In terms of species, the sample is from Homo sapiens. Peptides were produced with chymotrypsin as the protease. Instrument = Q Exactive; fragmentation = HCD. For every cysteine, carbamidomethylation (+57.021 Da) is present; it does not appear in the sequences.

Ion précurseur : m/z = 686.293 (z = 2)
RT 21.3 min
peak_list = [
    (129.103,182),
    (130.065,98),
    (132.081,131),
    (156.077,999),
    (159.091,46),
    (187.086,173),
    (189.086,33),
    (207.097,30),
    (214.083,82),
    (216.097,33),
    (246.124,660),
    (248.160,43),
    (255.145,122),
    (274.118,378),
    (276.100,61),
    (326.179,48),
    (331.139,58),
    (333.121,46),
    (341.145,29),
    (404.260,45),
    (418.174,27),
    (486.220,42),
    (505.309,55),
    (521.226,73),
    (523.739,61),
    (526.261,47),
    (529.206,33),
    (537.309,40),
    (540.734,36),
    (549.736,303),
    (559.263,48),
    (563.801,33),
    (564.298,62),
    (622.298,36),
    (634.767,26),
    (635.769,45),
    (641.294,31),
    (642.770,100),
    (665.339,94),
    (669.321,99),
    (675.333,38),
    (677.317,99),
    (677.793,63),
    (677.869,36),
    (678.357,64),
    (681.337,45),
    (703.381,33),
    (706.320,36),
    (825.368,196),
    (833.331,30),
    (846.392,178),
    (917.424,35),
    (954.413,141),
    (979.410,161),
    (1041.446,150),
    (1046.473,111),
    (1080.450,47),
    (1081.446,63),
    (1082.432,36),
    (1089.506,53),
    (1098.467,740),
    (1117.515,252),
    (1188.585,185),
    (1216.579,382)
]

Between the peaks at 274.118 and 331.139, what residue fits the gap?
They sit 57.021 apart, and that matches glycine (G) (residue mass 57.021).

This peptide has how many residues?
A total of 11 residues.

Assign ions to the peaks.
y2 +KT = 248.16 | y3 +R = 404.26 | y4 +T = 505.31 | y5 +C = 665.34 | y6 +C = 825.37 | y7 +E = 954.41 | y8 +S = 1041.45 | y8^2 = 521.23 | y9 +G = 1098.47 | y9^2 = 549.74 | y10^2 +W = 642.77 | b2 +SW = 274.12 | b3 +G = 331.14 | b4 +S = 418.17 | y9-18 = 1080.45 | y9-17 = 1081.45 | y9-18^2 = 540.73 | b5-18 = 529.21 | a2 = 246.12 | imm W = 159.09

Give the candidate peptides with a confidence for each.
SWGSECCTRKT (firm, 99%)

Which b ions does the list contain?
b2, b3 and b4.

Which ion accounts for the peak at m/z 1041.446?
The m/z 1041.446 peak is y8, meaning the last 8 residues (SECCTRKT), charge 1+.

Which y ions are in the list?
y2, y3, y4, y5, y6, y7, y8, y9 and y10.

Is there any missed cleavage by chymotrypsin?
Missed sites: 1, after W2.